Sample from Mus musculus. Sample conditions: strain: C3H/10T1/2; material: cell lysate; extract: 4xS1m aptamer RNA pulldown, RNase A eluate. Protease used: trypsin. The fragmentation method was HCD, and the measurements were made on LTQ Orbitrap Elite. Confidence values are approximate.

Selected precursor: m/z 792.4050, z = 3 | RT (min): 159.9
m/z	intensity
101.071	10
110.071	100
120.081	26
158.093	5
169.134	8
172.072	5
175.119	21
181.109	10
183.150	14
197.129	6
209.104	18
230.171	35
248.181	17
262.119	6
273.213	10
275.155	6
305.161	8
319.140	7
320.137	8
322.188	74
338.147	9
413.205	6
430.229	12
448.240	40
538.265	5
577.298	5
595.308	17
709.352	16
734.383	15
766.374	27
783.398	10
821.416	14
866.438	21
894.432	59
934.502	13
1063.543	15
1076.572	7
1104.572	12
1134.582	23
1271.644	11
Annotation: Imm-Q (101.071) | Imm-H (110.071) | Imm-F (120.081) | y1-NH3 (158.093) | PV-CO internal (169.134) | NG internal (172.072) | y1 (175.119) | HA-CO internal (181.109) | PV internal (197.129) | HA internal (209.104) | whole tag (230.171) | FN internal (262.119) | y2-NH3 (305.161) | FNG internal (319.140) | HAE-H2O internal (320.137) | y2 (322.188) | HAE internal (338.147) | PVTD internal (413.205) | b1 (448.240) | y4 (538.265) | b2-H2O (577.298) | b2 (595.308) | b3 (709.352) | y6 (734.383) | b4 (766.374) | y7 (821.416) | a5 (866.438) | b5 (894.432) | y8 (934.502) | y9 (1063.543) | a7 (1076.572) | b7 (1104.572) | y10 (1134.582) | y11 (1271.644)
Ranking:
1. [TMT6plex]-W[Dioxidation]FNGQPIHAELSPVTDFR: 90%
Calculated monoisotopic mass: 2374.1909 Da
Taxon: Mus musculus
Measured neutral mass: 2374.193 Da
Residues whose order the peaks leave open: P6-I7, P13-V14, T15-D16